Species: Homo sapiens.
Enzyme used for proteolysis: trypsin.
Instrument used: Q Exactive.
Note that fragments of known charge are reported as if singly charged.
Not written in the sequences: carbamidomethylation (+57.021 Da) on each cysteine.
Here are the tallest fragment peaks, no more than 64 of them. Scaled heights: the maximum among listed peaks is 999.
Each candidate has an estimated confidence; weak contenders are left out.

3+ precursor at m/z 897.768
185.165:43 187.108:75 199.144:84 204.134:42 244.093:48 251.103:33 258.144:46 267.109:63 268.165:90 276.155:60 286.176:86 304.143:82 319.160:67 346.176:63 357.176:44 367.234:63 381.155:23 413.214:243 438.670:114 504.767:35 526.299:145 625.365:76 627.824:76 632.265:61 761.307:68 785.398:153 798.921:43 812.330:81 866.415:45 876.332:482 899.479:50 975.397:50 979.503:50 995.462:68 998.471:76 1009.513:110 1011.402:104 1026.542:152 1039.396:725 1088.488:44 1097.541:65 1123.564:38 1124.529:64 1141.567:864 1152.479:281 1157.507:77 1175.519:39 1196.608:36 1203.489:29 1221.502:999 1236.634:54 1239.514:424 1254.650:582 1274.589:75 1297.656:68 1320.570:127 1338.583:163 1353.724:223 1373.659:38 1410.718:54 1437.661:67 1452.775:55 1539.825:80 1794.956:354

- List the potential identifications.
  {"RM[Oxidation]PCAEDYLSVVLN[Deamidated]QLCVLHEK": "95%"}

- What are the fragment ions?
  187.108 int. SV, 199.144 int. VV, 244.093 int. N[Deamidated]Q, 258.144 y2-H2O, 267.109 int. HE, 268.165 int. SVV-H2O, 276.155 y2, 286.176 int. SVV, 304.143 b2, 357.176 int. LN[Deamidated]Q, 381.155 b6++, 413.214 y3, 438.670 b7++, 504.767 y8-H2O++, 526.299 y4, 625.365 y5, 627.824 y10++, 632.265 b5, 761.307 b6, 785.398 y6, 812.330 b7-CH4SO, 876.332 b7, 899.479 y15-H2O++, 975.397 b8-CH4SO, 1009.513 y8-NH3, 1011.402 a8, 1026.542 y8, 1039.396 b8, 1088.488 b9-CH4SO, 1123.564 y9-H2O, 1124.529 y9-NH3, 1141.567 y9, 1152.479 b9, 1175.519 b10-CH4SO, 1221.502 b10-H2O, 1236.634 y10-H2O, 1239.514 b10, 1254.650 y10, 1274.589 b11-CH4SO, 1320.570 b11-H2O, 1338.583 b11, 1353.724 y11, 1373.659 b12-CH4SO, 1437.661 b12, 1452.775 y12, 1539.825 y13

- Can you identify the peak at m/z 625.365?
  Peak at m/z 625.365, assigned y5: the last 5 residues (VLHEK), charge 1+.

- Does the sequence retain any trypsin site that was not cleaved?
  Total missed: 1 (after R1).